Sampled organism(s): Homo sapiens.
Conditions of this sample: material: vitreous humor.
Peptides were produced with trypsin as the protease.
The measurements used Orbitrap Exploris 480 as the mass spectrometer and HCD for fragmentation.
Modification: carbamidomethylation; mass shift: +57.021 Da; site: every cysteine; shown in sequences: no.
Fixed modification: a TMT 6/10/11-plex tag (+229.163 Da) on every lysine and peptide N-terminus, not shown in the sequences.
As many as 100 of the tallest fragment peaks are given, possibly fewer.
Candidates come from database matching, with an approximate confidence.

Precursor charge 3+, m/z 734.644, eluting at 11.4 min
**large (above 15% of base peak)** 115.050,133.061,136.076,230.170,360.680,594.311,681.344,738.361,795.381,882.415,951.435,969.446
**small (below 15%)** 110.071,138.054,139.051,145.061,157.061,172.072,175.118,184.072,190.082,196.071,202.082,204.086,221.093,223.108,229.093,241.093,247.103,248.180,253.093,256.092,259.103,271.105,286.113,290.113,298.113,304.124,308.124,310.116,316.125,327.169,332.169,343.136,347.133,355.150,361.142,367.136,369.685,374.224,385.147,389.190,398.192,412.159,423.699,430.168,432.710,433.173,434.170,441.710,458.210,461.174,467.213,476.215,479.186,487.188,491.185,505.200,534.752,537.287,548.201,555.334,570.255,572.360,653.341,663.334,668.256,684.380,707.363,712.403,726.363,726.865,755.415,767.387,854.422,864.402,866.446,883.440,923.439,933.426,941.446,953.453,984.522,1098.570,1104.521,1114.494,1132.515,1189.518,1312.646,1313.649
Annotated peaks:
y2 +GG	133.061
y3 +G	190.082
y4 +G	247.103
y5 +G	304.124
y6 +G	361.142
y8 +GS	505.200
y9 +Y	668.256
b2 +GS	374.224
b3 +Y	537.287
b4 +G	594.311
b5 +S	681.344
b6 +G	738.361
b7 +G	795.381
b8 +S	882.415
b9 +S	969.446
b10 +Y	1132.515
b11 +G	1189.518
y2-18	115.050
y3-18	172.072
y4-18	229.093
y7-18	430.168
y8-18	487.188
b5-18	663.334
b8-18	864.402
b9-18	951.435
b10-18	1114.494
a5	653.341
a7	767.387
a8	854.422
a9	941.446
a10	1104.521
int(GS)	145.061
int(GSG-18)	184.072
int(GSG)	202.082
int(YG)	221.093
int(GSGG)	259.103
int(SYG-18)	290.113
int(SYG)	308.124
imm. Y	136.076
cleaved tag	230.170
Call: GSYGSGGSSYGSGGGSYGSGGGGGG, 99%
Mods: only the fixed ones
Formula: C86[13C]4H129N26[15N]O38
Calculated mass: 2200.9096 Da
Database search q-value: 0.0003